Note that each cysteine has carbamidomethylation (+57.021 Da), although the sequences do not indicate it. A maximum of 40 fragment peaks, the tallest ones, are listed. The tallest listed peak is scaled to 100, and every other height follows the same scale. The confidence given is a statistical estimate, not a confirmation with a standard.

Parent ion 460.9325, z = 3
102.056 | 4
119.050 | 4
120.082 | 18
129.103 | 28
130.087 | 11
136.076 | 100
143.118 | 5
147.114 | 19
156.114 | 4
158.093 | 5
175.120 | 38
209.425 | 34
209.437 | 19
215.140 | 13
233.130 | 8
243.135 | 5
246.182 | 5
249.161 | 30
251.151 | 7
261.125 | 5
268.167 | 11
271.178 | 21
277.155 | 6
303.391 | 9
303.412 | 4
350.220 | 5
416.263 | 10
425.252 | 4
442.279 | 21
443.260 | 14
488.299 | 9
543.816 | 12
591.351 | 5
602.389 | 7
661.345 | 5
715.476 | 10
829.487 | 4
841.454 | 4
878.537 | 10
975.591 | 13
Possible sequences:
* YLEPYLKEVVK	0.99
Mods: none | Molecular formula: C67H105N13O18 | Calculated mass: 1379.7701 Da | Matched intensity: 54% | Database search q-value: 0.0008 | Protein's organism: Drosophila melanogaster | Measured neutral mass: 1379.776 Da
What each peak is: 147.114 [y1] | 246.182 [y2] | 602.389 [y5] | 715.476 [y6] | 878.537 [y7] | 975.591 [y8] | 488.299 [y8²⁺] | 277.155 [b2] | 129.103 [y1-H2O] | 130.087 [y1-NH3] | 543.816 [y9-H2O²⁺] | 249.161 [a2] | 215.140 [internal LE-CO] | 233.130 [internal PY-CO] | 243.135 [internal LE] | 261.125 [internal PY] | 102.056 [imm. E] | 136.076 [imm. Y]

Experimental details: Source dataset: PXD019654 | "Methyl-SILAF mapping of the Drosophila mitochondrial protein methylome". The biological source of the sample is Drosophila melanogaster. For digestion, trypsin was used. Method used for fragmentation: HCD.